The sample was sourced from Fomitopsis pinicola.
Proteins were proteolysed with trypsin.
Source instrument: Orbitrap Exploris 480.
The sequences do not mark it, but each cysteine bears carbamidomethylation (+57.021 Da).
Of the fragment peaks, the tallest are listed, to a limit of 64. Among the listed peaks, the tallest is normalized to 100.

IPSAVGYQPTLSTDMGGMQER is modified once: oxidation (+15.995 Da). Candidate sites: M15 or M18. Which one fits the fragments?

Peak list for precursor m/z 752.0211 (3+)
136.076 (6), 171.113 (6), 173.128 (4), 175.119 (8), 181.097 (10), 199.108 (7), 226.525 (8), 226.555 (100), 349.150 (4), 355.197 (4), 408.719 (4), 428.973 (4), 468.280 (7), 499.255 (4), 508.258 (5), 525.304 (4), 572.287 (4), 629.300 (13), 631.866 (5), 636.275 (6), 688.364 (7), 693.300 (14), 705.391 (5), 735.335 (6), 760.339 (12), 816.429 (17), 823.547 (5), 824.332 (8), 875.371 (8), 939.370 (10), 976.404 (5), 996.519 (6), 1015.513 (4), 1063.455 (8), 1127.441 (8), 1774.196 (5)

Answer: M18 (IPSAVGYQPTLSTDMGGM[+15.9949]QER). y5+ at 636.275 and y6+ at 693.300 can be matched with the modification on M18, but not with it on M15.

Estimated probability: 99%
Identified fragments: 136.08 [imm(Y)], 175.12 [y1+], 349.15 [GYQ internal], 355.20 [PSAV internal], 468.28 [b5+], 525.30 [b6+], 629.30 [y6-CH4SO+], 636.28 [y5+], 688.36 [b7+], 693.30 [y6+], 760.34 [y7-CH4SO+], 816.43 [b8+], 824.33 [y7+], 875.37 [y8-CH4SO+], 939.37 [y8+], 996.52 [b10-H2O+], 1127.44 [y10+]